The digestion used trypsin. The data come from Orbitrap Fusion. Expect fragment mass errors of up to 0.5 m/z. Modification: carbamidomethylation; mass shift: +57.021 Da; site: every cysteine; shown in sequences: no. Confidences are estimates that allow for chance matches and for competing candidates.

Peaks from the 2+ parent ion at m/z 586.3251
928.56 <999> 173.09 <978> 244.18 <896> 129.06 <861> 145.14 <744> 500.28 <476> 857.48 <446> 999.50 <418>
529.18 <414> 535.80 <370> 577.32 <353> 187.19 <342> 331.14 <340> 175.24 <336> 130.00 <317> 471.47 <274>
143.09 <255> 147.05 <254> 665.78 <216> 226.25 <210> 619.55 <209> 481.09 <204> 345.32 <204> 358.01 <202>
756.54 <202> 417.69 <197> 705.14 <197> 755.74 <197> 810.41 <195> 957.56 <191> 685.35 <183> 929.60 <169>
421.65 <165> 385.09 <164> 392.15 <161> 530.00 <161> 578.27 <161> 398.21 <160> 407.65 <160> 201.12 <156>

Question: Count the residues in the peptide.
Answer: 12 residues in total.

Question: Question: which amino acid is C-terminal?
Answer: K, lysine.

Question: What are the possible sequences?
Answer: TAATAVRGEAPK (very high, 99%)

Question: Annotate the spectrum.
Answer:
  129.06 y1-H2O
  145.14 a2
  147.05 y1
  173.09 b2
  226.25 y2-H2O or b3-H2O
  244.18 y2 or b3
  345.32 b4
  398.21 b5-H2O
  500.28 y10^2
  535.80 y11^2
  577.32 precursor-H2O^2
  756.54 y7
  810.41 y8-NH3
  857.48 b9
  928.56 y9
  929.60 y9+i
  999.50 y10